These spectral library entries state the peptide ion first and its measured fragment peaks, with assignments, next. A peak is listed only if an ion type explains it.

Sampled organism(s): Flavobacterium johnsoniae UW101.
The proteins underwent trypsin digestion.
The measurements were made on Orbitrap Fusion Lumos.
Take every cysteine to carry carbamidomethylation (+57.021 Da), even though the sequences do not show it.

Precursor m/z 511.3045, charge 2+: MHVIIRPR
104.052 = 0.04 <M immonium> / 110.070 = 0.09 <H immonium> / 112.086 = 0.03 <R-NH3 immonium> / 157.107 = 0.04 <y1-H2O> / 175.118 = 0.06 <y1> / 209.139 = 0.06 <HV-CO internal> /
237.133 = 0.07 <HV internal> / 241.111 = 0.16 <a2> / 254.160 = 0.02 <y2-H2O> / 255.144 = 0.02 <y2-NH3> / 269.105 = 1.00 <b2> / 272.170 = 0.11 <y2> /
327.723 = 0.02 <y5^2+> / 350.163 = 0.02 <b3-H2O> / 368.173 = 0.40 <b3> / 377.257 = 0.07 <y6^2+> / 383.275 = 0.02 <IIR internal> / 411.245 = 0.02 <y3-NH3> /
428.270 = 0.05 <y3> / 437.272 = 0.10 <y7-NH3^2+> / 445.785 = 0.39 <y7^2+> / 481.256 = 0.05 <b4> / 482.342 = 0.03 <VIIR internal> / 502.300 = 0.01 <parent-H2O^2+> /
502.793 = 0.11 <parent-NH3^2+> / 524.328 = 0.08 <y4-NH3> / 541.354 = 0.15 <y4> / 594.341 = 0.02 <b5> / 637.411 = 0.25 <y5-NH3> / 654.437 = 0.44 <y5> /
736.479 = 0.37 <y6-NH3> / 750.440 = 0.05 <b6> / 753.505 = 0.61 <y6> / 847.492 = 0.02 <b7> / 873.536 = 0.03 <y7-NH3> / 890.562 = 0.04 <y7>
Confidence in the match: 0.99

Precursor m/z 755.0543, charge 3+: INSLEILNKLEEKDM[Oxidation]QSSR
175.118 = 0.22 <y1> / 200.138 = 0.15 <a2> / 211.107 = 0.35 <b2-NH3> / 228.133 = 0.91 <b2> / 262.149 = 0.20 <y2> / 297.154 = 0.53 <b3-H2O> /
298.138 = 0.20 <b3-NH3> / 312.155 = 0.16 <SLE-H2O internal> / 315.165 = 0.62 <b3> / 330.165 = 0.48 <SLE internal> / 349.182 = 0.27 <y3> / 443.249 = 0.18 <SLEI internal> /
444.207 = 0.38 <NSLE internal> / 477.240 = 0.16 <y4> / 557.291 = 0.18 <b5> / 560.277 = 0.70 <y5-CH4SO> / 624.276 = 0.38 <y5> / 675.302 = 0.41 <y6-CH4SO> /
683.834 = 0.18 <y11^2+> / 708.859 = 0.18 <y12-CH4SO^2+> / 709.356 = 0.23 <y12-CH4SO^2+ 13C> / 739.304 = 0.25 <y6> / 740.853 = 0.33 <y12^2+> / 765.396 = 0.48 <y13-CH4SO^2+> /
797.395 = 0.33 <y13^2+> / 803.397 = 0.41 <y7-CH4SO> / 821.942 = 0.21 <y14-CH4SO^2+> / 822.439 = 0.34 <y14-CH4SO^2+ 13C> / 853.938 = 0.26 <y14^2+> / 854.435 = 0.32 <y14^2+ 13C> /
867.399 = 0.24 <y7> / 886.458 = 0.26 <y15-CH4SO^2+> / 886.959 = 0.32 <y15-CH4SO^2+ 13C> / 909.452 = 0.16 <y15-H2O^2+> / 918.459 = 0.29 <y15^2+> / 932.439 = 0.48 <y8-CH4SO> /
986.512 = 0.33 <y17-CH4SO^2+> / 996.440 = 0.33 <y8> / 1018.516 = 0.51 <y17^2+> / 1061.481 = 1.00 <y9-CH4SO> / 1125.480 = 0.51 <y9> / 1174.563 = 0.93 <y10-CH4SO> /
1238.560 = 0.37 <y10> / 1239.566 = 0.38 <y10 13C> / 1302.654 = 0.28 <y11-CH4SO> / 1416.698 = 0.39 <y12-CH4SO> / 1480.697 = 0.19 <y12> / 1481.697 = 0.19 <y12 13C> /
1529.781 = 0.24 <y13-CH4SO>
Confidence in the match: 0.99

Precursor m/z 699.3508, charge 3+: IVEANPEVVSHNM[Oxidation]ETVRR
175.118 = 0.20 <y1> / 183.112 = 0.04 <TV-H2O internal> / 185.164 = 0.95 <a2> / 201.122 = 0.06 <TV internal> / 213.159 = 0.50 <b2> / 227.102 = 0.11 <PE internal> /
229.117 = 0.12 <VE internal> / 297.118 = 0.09 <EAN-H2O internal> / 300.154 = 0.06 <VEA internal> / 315.128 = 0.06 <EAN internal> / 326.169 = 0.08 <PEV internal> / 342.201 = 0.20 <b3> /
413.238 = 0.03 <b4> / 531.334 = 0.06 <y4> / 541.275 = 0.04 <y9-CH4SO^2+> / 573.274 = 0.08 <y9^2+> / 590.808 = 0.05 <y10-CH4SO^2+> / 622.809 = 0.07 <y10^2+> /
640.344 = 0.12 <y11-CH4SO^2+> / 672.341 = 0.13 <y11^2+> / 704.864 = 0.06 <y12-CH4SO^2+> / 736.864 = 0.07 <y12^2+> / 753.389 = 0.91 <y13-CH4SO^2+> / 776.385 = 0.06 <y13-H2O^2+> /
776.878 = 0.09 <y13-NH3^2+> / 785.389 = 0.73 <y13^2+> / 810.410 = 0.30 <y14-CH4SO^2+> / 842.409 = 0.18 <y14^2+> / 845.928 = 0.46 <y15-CH4SO^2+> / 869.420 = 0.03 <y15-NH3^2+> /
877.927 = 0.34 <y15^2+> / 910.449 = 1.00 <y16-CH4SO^2+> / 933.443 = 0.14 <y16-H2O^2+> / 933.940 = 0.20 <y16-NH3^2+> / 942.448 = 0.62 <y16^2+> / 959.982 = 0.21 <y17-CH4SO^2+> /
991.981 = 0.18 <y17^2+> / 1041.482 = 0.04 <y8-NH3> / 1081.549 = 0.03 <y9-CH4SO> / 1128.516 = 0.06 <y9-NH3>
Confidence in the match: 0.99

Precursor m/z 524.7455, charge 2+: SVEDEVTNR
102.054 = 0.03 <E immonium> / 159.112 = 1.00 <a2> / 175.118 = 0.06 <y1> / 187.107 = 0.29 <b2> / 201.122 = 0.02 <VT internal> / 217.081 = 0.02 <ED-CO internal> /
227.065 = 0.04 <ED-H2O internal> / 229.117 = 0.02 <VE internal> / 245.076 = 0.03 <ED internal> / 272.134 = 0.02 <y2-NH3> / 289.160 = 0.05 <y2> / 316.149 = 0.03 <b3> /
344.143 = 0.01 <VED internal> / 356.107 = 0.05 <EDE-H2O internal> / 373.181 = 0.03 <y3-NH3> / 374.117 = 0.03 <EDE internal> / 390.207 = 0.25 <y3> / 431.174 = 0.01 <b4> /
489.275 = 0.19 <y4> / 600.307 = 0.04 <y5-H2O> / 618.317 = 0.26 <y5> / 715.330 = 0.01 <y6-H2O> / 716.319 = 0.01 <y6-NH3> / 733.342 = 0.39 <y6> /
844.372 = 0.14 <y7-H2O> / 862.383 = 0.87 <y7>
Confidence in the match: 0.99